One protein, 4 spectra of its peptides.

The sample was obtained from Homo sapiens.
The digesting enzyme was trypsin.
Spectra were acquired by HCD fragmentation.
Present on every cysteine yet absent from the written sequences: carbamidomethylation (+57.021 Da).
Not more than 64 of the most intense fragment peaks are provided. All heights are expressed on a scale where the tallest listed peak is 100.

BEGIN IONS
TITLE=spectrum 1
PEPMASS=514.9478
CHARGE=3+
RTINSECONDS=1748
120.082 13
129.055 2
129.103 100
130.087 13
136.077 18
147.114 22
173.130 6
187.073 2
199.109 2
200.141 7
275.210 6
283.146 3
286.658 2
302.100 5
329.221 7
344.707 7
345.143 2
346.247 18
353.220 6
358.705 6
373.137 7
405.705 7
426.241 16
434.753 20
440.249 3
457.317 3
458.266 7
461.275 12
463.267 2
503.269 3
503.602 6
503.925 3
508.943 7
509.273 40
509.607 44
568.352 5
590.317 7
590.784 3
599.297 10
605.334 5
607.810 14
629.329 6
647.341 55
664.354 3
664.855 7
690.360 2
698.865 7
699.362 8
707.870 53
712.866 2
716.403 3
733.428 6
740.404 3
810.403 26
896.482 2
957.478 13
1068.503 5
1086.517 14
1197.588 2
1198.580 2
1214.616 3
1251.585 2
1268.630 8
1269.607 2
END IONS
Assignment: KSLKEFYGEDAKK
Probability: 99%
Peak annotations:
immonium F: 120.082
y1-H2O+: 129.103
y1-NH3+: 130.087
immonium Y: 136.077
y1+: 147.114
internal-GE: 187.073
b2-NH3+: 199.109
internal-AK: 200.141
y2+: 275.210
y5-H2O++: 286.658
internal-GED: 302.100
b3+: 329.221
y3+: 346.247
b6-NH3++: 358.705
internal-GEDA: 373.137
y7++: 405.705
b4+: 457.317
internal-SLKE: 458.266
y4+: 461.275
precursor-H2O+++: 508.943
precursor-NH3+++: 509.273
precursor-NH3+++ M+1: 509.607
b5-H2O+: 568.352
y5+: 590.317
b10-NH3++: 590.784
b10++: 599.297
y10++: 607.810
y6-H2O+: 629.329
y6+: 647.341
y11++: 664.354
b12++: 698.865
y12-NH3++: 699.362
y12++: 707.870
b6-NH3+: 716.403
b6+: 733.428
y7+: 810.403
y8+: 957.478
y9-H2O+: 1068.503
y9+: 1086.517
b10+: 1197.588
y10+: 1214.616
b11+: 1268.630

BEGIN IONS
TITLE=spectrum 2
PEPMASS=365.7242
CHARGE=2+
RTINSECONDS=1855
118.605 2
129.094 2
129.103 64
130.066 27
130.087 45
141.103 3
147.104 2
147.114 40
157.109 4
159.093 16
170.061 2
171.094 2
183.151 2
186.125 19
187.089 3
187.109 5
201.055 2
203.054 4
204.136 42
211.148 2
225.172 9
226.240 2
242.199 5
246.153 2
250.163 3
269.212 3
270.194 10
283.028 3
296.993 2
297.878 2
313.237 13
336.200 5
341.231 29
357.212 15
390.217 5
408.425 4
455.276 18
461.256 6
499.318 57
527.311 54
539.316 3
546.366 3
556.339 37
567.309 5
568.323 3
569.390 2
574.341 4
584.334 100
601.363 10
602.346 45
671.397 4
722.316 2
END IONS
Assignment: RIAWGK
Probability: 99%
Peak annotations:
y1-H2O+: 129.103
y1-NH3+: 130.087
y1+: 147.114
immonium W: 159.093
y2-H2O+: 186.125
y2-NH3+: 187.109
y2+: 204.136
a2+: 242.199
b2+: 270.194
a3+: 313.237
b3+: 341.231
precursor-NH3++: 357.212
y3+: 390.217
y4+: 461.256
a4+: 499.318
b4+: 527.311
a5+: 556.339
b5-NH3+: 567.309
y5+: 574.341
b5+: 584.334

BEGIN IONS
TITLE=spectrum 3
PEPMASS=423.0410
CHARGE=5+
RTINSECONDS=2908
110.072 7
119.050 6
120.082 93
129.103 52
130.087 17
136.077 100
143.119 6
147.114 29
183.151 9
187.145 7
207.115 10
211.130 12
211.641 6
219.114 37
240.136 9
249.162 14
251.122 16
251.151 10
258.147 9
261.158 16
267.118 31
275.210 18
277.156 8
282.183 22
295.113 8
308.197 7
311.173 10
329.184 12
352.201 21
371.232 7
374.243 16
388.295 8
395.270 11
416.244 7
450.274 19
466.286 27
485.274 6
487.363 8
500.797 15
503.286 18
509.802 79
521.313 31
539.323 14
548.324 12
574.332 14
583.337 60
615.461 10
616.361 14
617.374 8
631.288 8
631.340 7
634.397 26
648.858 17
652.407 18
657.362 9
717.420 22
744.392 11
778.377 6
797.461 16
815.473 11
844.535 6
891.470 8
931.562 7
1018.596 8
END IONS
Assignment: EKPLALYMFSSNDKVIKK
Probability: 99%
Peak annotations:
immonium F: 120.082
y1-H2O+: 129.103
y1-NH3+: 130.087
immonium Y: 136.077
y1+: 147.114
b2-H2O+: 240.136
internal-LY-CO: 249.162
b2+: 258.147
b5-H2O++: 261.158
internal-YM-CO: 267.118
y2+: 275.210
internal-LY: 277.156
y7+++: 282.183
internal-YM: 295.113
y15^5: 352.201
y3+: 388.295
internal-PLAL: 395.270
b4-H2O+: 450.274
y8++: 466.286
y4+: 487.363
y9-H2O++: 500.797
y9++: 509.802
b5-H2O+: 521.313
b5+: 539.323
y10-H2O++: 574.332
y10++: 583.337
y5+: 615.461
b6-H2O+: 634.397
y11++: 648.858
b6+: 652.407
b7-H2O+: 797.461
b7+: 815.473
y7+: 844.535
y8+: 931.562
y9+: 1018.596

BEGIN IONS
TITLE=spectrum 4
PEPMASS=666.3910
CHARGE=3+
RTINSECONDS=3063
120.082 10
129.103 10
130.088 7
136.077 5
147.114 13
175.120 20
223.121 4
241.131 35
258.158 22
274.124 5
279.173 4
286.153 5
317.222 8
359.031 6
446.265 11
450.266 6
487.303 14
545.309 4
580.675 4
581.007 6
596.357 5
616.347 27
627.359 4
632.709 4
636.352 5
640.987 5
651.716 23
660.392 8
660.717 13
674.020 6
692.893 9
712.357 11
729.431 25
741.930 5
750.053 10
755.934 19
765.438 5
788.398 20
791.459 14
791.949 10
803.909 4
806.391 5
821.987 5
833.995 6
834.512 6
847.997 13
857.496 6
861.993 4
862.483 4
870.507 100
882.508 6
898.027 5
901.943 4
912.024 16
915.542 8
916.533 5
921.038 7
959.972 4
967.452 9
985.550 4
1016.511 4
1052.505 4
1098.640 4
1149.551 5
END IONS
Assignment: TRPLQFRIQQLEALQR
Probability: 99%
Peak annotations:
immonium F: 120.082
y1+: 175.120
b2-NH3+: 241.131
b2+: 258.158
y2-NH3+: 286.153
b7++: 450.266
y4+: 487.303
y14+++: 580.675
y14+++ M+1: 581.007
b5+: 596.357
y5+: 616.347
y15+++: 632.709
precursor-H2O+++: 660.392
precursor-NH3+++: 660.717
y11-NH3++: 692.893
y6+: 729.431
b12++: 755.934
y12++: 765.438
b13++: 791.459
y13++: 821.987
b14++: 847.997
y7+: 857.496
y14-NH3++: 861.993
y14++: 870.507
b7-NH3+: 882.508
b15++: 912.024
y8+: 985.550
y9+: 1098.640

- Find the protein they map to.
  Aldehyde dehydrogenase, dimeric NADP-preferring (ALDH3A1, P30838).

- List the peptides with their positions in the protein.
  TRPLQFRIQQLEALQR (20-35), RIAWGK (231-236), KSLKEFYGEDAKK (266-278), EKPLALYMFSSNDKVIKK (359-376).

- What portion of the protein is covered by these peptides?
  Coverage 12% (53/453 residues).